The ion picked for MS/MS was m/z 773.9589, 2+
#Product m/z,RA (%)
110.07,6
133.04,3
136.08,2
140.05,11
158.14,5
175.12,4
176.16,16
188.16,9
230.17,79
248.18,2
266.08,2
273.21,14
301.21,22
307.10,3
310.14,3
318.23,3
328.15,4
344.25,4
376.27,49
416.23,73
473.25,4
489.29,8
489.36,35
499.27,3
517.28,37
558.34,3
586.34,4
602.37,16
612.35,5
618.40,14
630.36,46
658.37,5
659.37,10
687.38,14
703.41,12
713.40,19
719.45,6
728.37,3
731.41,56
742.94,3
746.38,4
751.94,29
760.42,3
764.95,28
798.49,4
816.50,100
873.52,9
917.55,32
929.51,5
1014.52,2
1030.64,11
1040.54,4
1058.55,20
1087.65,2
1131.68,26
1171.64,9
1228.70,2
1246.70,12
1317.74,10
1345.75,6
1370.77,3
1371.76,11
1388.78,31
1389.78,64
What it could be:
#1 (+229.16)-ADTLTPTELK(+229.16) (99%)
Modified residues: a TMT 6/10/11-plex tag on the N-terminus and a TMT 6/10/11-plex tag on K10
Formula: C63[13C]8H121N13[15N]2O22
Precursor error: +0.8 ppm
Bond coverage: 9 of 9
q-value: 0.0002
Taxon: Nematostella vectensis
Measured neutral mass: 1545.903 Da
Stretches of unproven order: none
Identified fragments: 230.17 [cleaved tag]; 273.21 [a1]; 301.21 [b1]; 310.14 [internal-PTE-H2O]; 328.15 [internal-PTE]; 376.27 [y1]; 416.23 [b2]; 489.29 [a3]; 489.36 [y2]; 499.27 [b3-H2O]; 517.28 [b3]; 602.37 [a4]; 612.35 [b4-H2O]; 618.40 [y3]; 630.36 [b4]; 703.41 [a5]; 713.40 [b5-H2O]; 719.45 [y4]; 731.41 [b5]; 764.95 [precursor-H2O 2+]; 798.49 [y5-H2O]; 816.50 [y5]; 917.55 [y6]; 929.51 [b7]; 1030.64 [y7]; 1040.54 [b8-H2O]; 1058.55 [b8]; 1131.68 [y8]; 1171.64 [b9]; 1228.70 [y9-H2O]; 1246.70 [y9]

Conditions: Sampled organism(s): Nematostella vectensis. Conditions of this sample: material: decellularized mesoglea (extracellular matrix). The digestion used trypsin. Instrument used: Q Exactive.